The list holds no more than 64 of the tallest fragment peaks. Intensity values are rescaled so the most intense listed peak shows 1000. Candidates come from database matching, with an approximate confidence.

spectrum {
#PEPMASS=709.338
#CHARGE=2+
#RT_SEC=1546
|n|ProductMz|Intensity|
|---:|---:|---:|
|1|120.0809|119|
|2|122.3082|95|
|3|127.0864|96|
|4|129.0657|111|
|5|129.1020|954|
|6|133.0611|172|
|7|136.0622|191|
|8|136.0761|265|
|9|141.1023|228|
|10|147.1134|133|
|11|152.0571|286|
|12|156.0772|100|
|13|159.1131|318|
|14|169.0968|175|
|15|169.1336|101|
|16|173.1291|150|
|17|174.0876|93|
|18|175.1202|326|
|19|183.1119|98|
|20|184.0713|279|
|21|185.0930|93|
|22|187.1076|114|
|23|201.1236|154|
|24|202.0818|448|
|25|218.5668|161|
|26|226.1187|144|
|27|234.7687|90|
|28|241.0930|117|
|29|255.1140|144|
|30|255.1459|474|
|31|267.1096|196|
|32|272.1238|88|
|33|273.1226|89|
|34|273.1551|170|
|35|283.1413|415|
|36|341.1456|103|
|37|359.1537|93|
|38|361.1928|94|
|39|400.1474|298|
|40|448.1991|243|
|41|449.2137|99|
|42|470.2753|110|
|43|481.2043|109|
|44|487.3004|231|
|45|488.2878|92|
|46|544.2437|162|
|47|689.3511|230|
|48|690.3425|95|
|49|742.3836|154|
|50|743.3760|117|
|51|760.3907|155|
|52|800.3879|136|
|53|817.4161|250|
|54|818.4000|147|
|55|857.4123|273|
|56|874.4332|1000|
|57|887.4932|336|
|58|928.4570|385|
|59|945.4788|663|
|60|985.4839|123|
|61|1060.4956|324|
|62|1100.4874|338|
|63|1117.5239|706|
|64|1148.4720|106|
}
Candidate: GGSVGDAGGASDRVVN (99%)
Modified residues: none; Measured neutral mass: 1416.661 Da; Peptide ends: one end was not made by the enzyme
Fragment assignments: 129.0657 (int AG) | 133.0611 (y1) | 159.1131 (int SV-CO) | 169.0968 (int SV-H2O) | 174.0876 (a3) | 184.0713 (b3-H2O) | 187.1076 (int SV) | 202.0818 (b3) | 272.1238 (int VGD) | 283.1413 (b4-H2O) | 359.1537 (int SVGD) | 470.2753 (y4-NH3) | 487.3004 (y4) | 544.2437 (b7) | 689.3511 (y6) | 742.3836 (y7-H2O) | 743.3760 (y7-NH3) | 760.3907 (y7) | 800.3879 (y8-NH3) | 817.4161 (y8) | 857.4123 (y9-NH3) | 874.4332 (y9) | 928.4570 (y10-NH3) | 945.4788 (y10) | 1060.4956 (y11) | 1100.4874 (y12-NH3) | 1117.5239 (y12)

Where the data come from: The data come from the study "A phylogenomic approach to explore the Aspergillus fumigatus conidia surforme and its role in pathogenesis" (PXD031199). Sample details: material: conidial surface peptides (trypsin shaving); medium: potato dextrose agar. Proteolysis was carried out with trypsin. Acquisition was done on Q Exactive HF.